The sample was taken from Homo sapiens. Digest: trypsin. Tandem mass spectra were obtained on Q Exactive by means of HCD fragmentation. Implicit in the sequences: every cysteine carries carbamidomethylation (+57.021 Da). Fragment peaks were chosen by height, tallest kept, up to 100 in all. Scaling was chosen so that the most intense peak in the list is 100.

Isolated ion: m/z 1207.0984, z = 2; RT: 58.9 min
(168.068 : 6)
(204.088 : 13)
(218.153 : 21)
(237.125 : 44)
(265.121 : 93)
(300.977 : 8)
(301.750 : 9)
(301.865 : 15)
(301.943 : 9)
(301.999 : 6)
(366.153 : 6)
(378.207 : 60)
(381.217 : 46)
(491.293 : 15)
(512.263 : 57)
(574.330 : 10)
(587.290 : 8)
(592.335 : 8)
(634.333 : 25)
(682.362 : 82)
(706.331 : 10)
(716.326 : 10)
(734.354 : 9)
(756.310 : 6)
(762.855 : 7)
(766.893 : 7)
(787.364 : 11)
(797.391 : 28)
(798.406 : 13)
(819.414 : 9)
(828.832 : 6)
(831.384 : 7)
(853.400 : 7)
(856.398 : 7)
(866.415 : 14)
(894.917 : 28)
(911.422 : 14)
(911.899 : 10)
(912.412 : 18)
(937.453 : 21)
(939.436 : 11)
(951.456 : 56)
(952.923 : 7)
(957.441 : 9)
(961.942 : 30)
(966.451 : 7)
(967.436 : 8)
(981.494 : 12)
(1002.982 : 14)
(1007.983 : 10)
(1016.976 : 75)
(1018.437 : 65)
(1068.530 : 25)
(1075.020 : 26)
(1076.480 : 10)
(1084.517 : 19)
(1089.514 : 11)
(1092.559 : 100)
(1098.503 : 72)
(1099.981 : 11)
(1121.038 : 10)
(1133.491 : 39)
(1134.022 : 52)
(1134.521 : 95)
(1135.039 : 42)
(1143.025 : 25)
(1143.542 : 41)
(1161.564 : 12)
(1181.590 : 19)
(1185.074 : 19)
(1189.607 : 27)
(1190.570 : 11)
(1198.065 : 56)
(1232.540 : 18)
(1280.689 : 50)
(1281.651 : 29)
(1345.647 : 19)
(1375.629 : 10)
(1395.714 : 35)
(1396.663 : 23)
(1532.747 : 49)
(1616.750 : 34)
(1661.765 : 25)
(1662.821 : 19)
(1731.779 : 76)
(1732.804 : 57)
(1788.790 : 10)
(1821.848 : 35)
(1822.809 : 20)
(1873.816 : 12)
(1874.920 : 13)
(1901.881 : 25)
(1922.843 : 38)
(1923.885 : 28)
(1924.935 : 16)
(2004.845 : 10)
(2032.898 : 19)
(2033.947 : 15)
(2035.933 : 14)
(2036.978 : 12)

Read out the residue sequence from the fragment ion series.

Converting the precursor at m/z 1207.0984 (2+) to neutral mass gives 2412.182 Da.

Reading the y ions from the C-terminus, with water plus a proton (19.018) as the start:
y2 218.153: +199.135 = a gap consistent with A + K
y3 381.217: +163.064 = Y
y4 512.263: +131.046 = M
y6 682.362: +170.099 = a gap consistent with A + V, or G + L/I
y7 797.391: +115.029 = D
y8 912.412: +115.021 = D
y9 1068.530: +156.118 = R
y11 1280.689: +212.159 = a gap consistent with L/I + V
y12 1395.714: +115.025 = D
y 1821.848: +426.134 = a gap, left open
Step from the final y ion to the whole peptide (MH+): 591.34 = a gap, left open

b ladder, read from the N-terminal end, beginning with a proton (1.007):
b2 265.121: +264.114 = a gap consistent with T + Y
b3 378.207: +113.086 = L/I
b4 491.293: +113.086 = L/I
b5 592.335: +101.042 = T
b 1133.491: +541.156 = a gap, left open
b 1232.540: +99.049 = V
b 1616.750: +384.210 = a gap, left open
b 1731.779: +115.029 = D
b 1788.790: +57.011 = G
b 1901.881: +113.091 = L/I

b 1232.540 plus y 1068.530 differs from the neutral mass plus two protons by 113.13 = L/I

Putting the steps together: <264.114>LLT<426.134>DVLRDDGLMY<199.135>. This is not a full sequence. L is written for L/I.

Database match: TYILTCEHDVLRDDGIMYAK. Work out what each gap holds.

264.114 = TY (calculated 264.111)
426.134 = C(cam)EH (calculated 426.132)
199.135 = AK (calculated 199.132)
The peptide's calculated mass is 2412.145 Da.

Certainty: 99%
Peak labels: 1134.521 (b19++ M+1); 265.121 (b2); 682.362 (y6); 1731.779 (b14); 1016.976 (b17++); 1098.503 (b18++); 378.207 (b3); 512.263 (y4); 951.456 (b16++); 1198.065 (precursor-H2O++); 1134.022 (b19++); 1280.689 (y11); 1532.747 (y13); 381.217 (y3); 237.125 (a2); 1133.491 (b9); 1922.843 (y16); 1395.714 (y12); 1821.848 (y15); 1616.750 (b13); 961.942 (y16++); 894.917 (b15++); 797.391 (y7); 1075.020 (y18++); 1661.765 (y14); 1068.530 (y9); 1901.881 (b16); 218.153 (y2); 1181.590 (y10); 1345.647 (b11); 912.412 (y8); 1232.540 (b10); 491.293 (b4); 911.422 (y15++); 866.415 (b14++); 2035.933 (y17); 1089.514 (b18-H2O++); 1007.983 (b17-H2O++); 1788.790 (b15); 574.330 (b5-H2O); 734.354 (b6-H2O); 592.335 (b5); 952.923 (y16-H2O++); 766.893 (y13++)